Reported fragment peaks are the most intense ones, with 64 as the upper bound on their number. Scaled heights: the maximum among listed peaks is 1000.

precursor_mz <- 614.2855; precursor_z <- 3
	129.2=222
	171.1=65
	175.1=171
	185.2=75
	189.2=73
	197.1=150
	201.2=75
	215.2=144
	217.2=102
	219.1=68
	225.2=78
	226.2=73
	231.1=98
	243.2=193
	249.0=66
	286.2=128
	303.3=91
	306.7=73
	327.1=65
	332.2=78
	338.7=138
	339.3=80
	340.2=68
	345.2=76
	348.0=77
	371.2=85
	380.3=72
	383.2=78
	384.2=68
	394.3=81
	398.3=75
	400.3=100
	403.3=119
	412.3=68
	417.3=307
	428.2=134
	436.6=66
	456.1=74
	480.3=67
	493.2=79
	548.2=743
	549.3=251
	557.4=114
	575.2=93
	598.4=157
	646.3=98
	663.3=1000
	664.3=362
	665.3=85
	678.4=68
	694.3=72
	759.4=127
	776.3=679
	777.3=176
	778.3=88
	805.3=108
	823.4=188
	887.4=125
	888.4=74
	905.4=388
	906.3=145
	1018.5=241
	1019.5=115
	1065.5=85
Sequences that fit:
- TDKTM[+15.9949]TELEIDMNQR | 0.99
Chemical formula: C73H125N21O30S2
Calculated mass: 1839.8343 Da
Intensity explained: 66%
Cleavages seen: 11 of 14
Protein: Ubiquitin carboxyl-terminal hydrolase 5 (Usp5, P56399)
Taxon: Mus musculus
Annotation:
175.1 y1
303.3 y2
417.3 y3
548.2 y4
663.3 y5
332.2 y5^2+
776.3 y6
905.4 y7
1018.5 y8
217.2 b2
345.2 b3
694.3 b6
823.4 b7
412.3 b7^2+
1065.5 b9
286.2 y2-NH3
400.3 y3-NH3
646.3 y5-NH3
759.4 y6-NH3
887.4 y7-H2O
327.1 b3-H2O
428.2 b4-H2O
403.3 b7-H2O^2+
189.2 a2
549.3 y4 isotope
664.3 y5 isotope
777.3 y6 isotope
906.3 y7 isotope
1019.5 y8 isotope

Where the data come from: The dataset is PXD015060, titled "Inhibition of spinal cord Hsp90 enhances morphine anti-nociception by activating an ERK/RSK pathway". Species: Mus musculus. Sample details: material: spinal cord lysate; extract: SDS-PAGE gel slice, in-gel trypsin digest. The measurements were made on Orbitrap Fusion Lumos. MS2 resolution: low (0.5 m/z tolerance).